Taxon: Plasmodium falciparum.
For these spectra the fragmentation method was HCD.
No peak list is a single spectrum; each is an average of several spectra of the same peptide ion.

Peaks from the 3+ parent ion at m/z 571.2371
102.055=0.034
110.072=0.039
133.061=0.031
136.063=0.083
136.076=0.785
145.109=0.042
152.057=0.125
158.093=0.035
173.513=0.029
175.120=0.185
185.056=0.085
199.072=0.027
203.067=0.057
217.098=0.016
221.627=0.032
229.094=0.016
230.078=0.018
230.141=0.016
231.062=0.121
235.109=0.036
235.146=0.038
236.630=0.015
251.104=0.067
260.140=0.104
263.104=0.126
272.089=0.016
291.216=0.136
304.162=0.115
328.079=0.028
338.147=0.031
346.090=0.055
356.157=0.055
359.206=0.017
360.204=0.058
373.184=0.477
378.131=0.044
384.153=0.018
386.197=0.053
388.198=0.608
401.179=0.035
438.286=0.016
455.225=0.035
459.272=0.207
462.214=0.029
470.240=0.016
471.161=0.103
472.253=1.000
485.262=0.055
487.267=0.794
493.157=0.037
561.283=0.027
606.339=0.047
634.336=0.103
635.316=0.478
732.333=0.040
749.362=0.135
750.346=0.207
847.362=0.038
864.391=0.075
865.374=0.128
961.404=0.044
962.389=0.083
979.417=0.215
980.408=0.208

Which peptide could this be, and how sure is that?
[iTRAQ4plex]-DQVFDDDYVS[Phospho]ER (99%)

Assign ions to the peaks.
* 472.253 = y4-98
* 487.267 = b3
* 136.076 = immonium Y
* 388.198 = b2
* 635.316 = y5-98
* 373.184 = y3-98
* 979.417 = b7
* 980.408 = y8-98
* 750.346 = y6-98
* 459.272 = a3
* 175.120 = y1
* 749.362 = b5
* 865.374 = y7-98
* 263.104 = internal FD
* 231.062 = internal DD
* 304.162 = y2
* 260.140 = b1
* 471.161 = y3
* 634.336 = b4
* 962.389 = b7-17
* 864.391 = b6
* 360.204 = a2
* 203.067 = internal DD-28
* 346.090 = internal DDD
* 606.339 = a4
* 378.131 = internal FDD
* 961.404 = b7-18
* 145.109 = whole tag
* 732.333 = b5-17
* 847.362 = b6-17
* 493.157 = internal FDDD
* 235.109 = internal FD-28
* 158.093 = y1-17
* 102.055 = immonium E
* 470.240 = b3-17
* 236.630 = y4-98^2

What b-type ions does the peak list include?
b1, b2, b3, b4, b5, b6 and b7.

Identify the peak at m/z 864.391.
Ion: b6. m/z: 864.391. Corresponds to the first 6 residues (DQVFDD), charge 1+.

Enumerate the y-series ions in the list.
y1, y2 and y3.